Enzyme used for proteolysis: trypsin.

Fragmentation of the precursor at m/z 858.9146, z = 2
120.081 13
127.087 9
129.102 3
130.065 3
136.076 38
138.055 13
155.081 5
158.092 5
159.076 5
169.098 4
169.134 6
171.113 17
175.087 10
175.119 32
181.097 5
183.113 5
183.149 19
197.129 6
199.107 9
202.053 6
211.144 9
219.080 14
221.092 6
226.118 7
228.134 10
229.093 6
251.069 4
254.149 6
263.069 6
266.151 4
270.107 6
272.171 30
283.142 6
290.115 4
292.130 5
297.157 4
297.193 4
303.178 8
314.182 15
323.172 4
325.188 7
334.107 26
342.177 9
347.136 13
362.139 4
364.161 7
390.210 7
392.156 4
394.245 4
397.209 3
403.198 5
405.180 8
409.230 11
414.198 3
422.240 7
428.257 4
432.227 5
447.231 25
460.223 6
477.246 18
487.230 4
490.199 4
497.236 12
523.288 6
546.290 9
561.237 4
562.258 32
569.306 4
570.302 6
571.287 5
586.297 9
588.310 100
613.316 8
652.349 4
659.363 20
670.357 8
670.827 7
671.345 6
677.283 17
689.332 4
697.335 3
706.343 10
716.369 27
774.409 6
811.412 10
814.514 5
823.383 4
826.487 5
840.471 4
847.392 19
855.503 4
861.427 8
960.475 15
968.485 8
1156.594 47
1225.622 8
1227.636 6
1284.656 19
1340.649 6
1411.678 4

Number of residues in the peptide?
A total of 18 residues.

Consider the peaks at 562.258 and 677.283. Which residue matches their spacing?
With a residue mass of 115.027, asparagine (N) with deamidation matches the gap of 115.025.

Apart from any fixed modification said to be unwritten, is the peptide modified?
Yes, the peptide carries oxidation on M2 and deamidation on N12.

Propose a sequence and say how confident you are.
AM(+15.99)DVGAPVIGLN(+0.98)DSGGAR
Certainty: almost certain, 99%

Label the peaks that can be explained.
* 175.119 = y1
* 303.178 = y3
* 447.231 = y5
* 562.258 = y6
* 677.283 = y7
* 847.392 = y9
* 960.475 = y10
* 1156.594 = y12
* 1227.636 = y13
* 1284.656 = y14
* 219.080 = b2
* 334.107 = b3
* 490.199 = b5
* 561.237 = b6
* 158.092 = y1-NH3
* 155.081 = b2-CH4SO
* 270.107 = b3-CH4SO
* 497.236 = b6-CH4SO
* 226.118 = internal GAP
* 228.134 = internal VGA
* 325.188 = internal VGAP
* 362.139 = internal M(+15.99)DV

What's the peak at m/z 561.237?
The peak at m/z 561.237 comes from b6, that is, the first 6 residues (AMDVGA), charge 1+.

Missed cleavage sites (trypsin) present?
It has none.